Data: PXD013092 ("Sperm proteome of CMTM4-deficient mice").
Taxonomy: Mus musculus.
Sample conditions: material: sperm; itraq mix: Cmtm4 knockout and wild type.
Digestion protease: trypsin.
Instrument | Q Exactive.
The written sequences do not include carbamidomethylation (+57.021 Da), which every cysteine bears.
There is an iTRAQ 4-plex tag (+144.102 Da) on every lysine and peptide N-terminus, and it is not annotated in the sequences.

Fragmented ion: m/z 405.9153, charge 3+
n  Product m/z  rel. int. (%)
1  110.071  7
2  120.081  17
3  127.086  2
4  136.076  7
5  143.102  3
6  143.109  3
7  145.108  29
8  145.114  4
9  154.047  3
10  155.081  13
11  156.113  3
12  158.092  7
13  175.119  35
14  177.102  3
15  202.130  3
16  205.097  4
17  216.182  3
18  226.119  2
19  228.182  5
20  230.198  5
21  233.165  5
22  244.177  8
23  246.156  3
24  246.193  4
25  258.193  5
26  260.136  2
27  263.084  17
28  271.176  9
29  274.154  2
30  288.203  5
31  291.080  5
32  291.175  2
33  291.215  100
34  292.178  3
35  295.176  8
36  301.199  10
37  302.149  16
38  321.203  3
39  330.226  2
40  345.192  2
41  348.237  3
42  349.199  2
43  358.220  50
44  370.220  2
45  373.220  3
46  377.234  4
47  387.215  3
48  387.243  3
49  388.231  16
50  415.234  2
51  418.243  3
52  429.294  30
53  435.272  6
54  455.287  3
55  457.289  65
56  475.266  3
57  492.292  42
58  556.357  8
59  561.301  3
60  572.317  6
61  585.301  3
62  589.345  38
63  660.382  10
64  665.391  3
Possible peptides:
1) VNVVAPGFIR	high
Modifications: only the fixed ones
Theoretical neutral mass: 1214.7257 Da
Matched intensity: 62%
Bonds covered: 9 of 9
Neutral mass: 1214.724 Da
What each peak is: 175.119 y1 +R; 288.203 y2 +I; 435.272 y3 +F; 492.292 y4 +G; 589.345 y5 +P; 295.176 y5(2+); 660.382 y6 +A; 244.177 b1 +V; 358.220 b2 +N; 457.289 b3 +V; 556.357 b4 +V; 158.092 y1-17; 271.176 y2-17; 418.243 y3-17; 475.266 y4-17; 572.317 y5-17; 216.182 a1; 330.226 a2; 429.294 a3; 127.086 internal PG-28; 155.081 internal PG; 177.102 internal GF-28; 205.097 internal GF; 226.119 internal APG; 302.149 internal PGF; 415.234 internal PGFI; 120.081 imm. F; 145.108 whole tag